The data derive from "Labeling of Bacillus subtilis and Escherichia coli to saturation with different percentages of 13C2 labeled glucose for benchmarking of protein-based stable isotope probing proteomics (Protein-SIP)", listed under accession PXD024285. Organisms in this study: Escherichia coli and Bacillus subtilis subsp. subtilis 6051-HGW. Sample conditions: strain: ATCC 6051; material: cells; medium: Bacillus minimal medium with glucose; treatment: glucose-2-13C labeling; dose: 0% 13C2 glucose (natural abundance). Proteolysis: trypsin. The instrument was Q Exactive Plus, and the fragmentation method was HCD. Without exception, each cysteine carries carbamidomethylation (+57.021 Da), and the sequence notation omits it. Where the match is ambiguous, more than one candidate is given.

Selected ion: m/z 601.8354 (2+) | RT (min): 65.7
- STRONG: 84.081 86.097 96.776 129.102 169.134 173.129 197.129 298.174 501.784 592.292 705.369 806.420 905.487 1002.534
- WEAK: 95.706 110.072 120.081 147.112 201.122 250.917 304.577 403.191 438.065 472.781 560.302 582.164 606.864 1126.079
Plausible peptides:
#1 SLPVTLAADTSK - 0.99
Chemical formula: C52H91N13O19 | Precursor mass error: +0.7 ppm | Backbone bonds with an ion: 6 of 11 | Measured neutral mass: 1201.656 Da | Order not fixed by the main ion series: S1-L2, A7-S11
Assigned peaks:
ion	m/z
y1	147.112
y6	592.292
y7	705.369
y8	806.420
y9	905.487
y10	1002.534
b2	201.122
b3	298.174
y1-H2O	129.102
a2	173.129
internal-PV-CO	169.134
internal-PV	197.129
imm(K-NH3)	84.081
imm(L/I)	86.097